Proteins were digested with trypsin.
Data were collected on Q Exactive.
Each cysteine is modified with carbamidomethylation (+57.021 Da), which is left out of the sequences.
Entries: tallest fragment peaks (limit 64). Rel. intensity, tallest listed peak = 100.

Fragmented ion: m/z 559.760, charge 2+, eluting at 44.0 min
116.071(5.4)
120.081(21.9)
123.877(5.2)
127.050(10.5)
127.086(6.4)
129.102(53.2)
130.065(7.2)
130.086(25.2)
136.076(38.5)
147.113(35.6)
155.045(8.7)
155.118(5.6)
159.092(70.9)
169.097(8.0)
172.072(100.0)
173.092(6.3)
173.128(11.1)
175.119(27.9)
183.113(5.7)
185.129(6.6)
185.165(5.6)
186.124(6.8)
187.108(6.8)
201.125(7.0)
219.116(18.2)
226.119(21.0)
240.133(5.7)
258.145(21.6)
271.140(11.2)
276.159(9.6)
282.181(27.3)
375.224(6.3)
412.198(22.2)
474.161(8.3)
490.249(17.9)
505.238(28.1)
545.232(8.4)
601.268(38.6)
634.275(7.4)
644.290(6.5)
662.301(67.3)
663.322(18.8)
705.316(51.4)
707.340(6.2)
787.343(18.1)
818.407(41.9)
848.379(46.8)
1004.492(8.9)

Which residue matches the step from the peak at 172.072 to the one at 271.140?
The match is valine (V): gap 99.068, residue mass 99.068.

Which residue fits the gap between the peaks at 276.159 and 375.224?
For a gap of 99.065, the match is valine (V), with residue mass 99.068.

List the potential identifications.
GNVWGDDVEK
Confidence: confident

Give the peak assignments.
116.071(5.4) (?)
120.081(21.9) (?)
123.877(5.2) (?)
127.050(10.5) (?)
127.086(6.4) (?)
129.102(53.2) (y1-18)
130.065(7.2) (?)
130.086(25.2) (y1-17)
136.076(38.5) (?)
147.113(35.6) (y1)
155.045(8.7) (b2-17)
155.118(5.6) (?)
159.092(70.9) (immonium W)
169.097(8.0) (?)
172.072(100.0) (b2)
173.092(6.3) (?)
173.128(11.1) (?)
175.119(27.9) (?)
183.113(5.7) (?)
185.129(6.6) (?)
185.165(5.6) (?)
186.124(6.8) (?)
187.108(6.8) (?)
201.125(7.0) (?)
219.116(18.2) (?)
226.119(21.0) (?)
240.133(5.7) (?)
258.145(21.6) (y2-18)
271.140(11.2) (b3)
276.159(9.6) (y2)
282.181(27.3) (?)
375.224(6.3) (y3)
412.198(22.2) (?)
474.161(8.3) (int. WGDD)
490.249(17.9) (y4)
505.238(28.1) (?)
545.232(8.4) (?)
601.268(38.6) (?)
634.275(7.4) (?)
644.290(6.5) (y6-18)
662.301(67.3) (y6)
663.322(18.8) (?)
705.316(51.4) (?)
707.340(6.2) (?)
787.343(18.1) (?)
818.407(41.9) (?)
848.379(46.8) (y7)
1004.492(8.9) (?)

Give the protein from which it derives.
Pentacotripeptide-repeat region of PRORP domain-containing protein (LOC101244824, A0A3Q7FXI2), residues 226 to 235.

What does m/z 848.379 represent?
The peak at m/z 848.379 is y7: the last 7 residues (WGDDVEK), charge 1+.

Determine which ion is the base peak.
m/z 172.072 is b2: the first 2 residues (GN), charge 1+.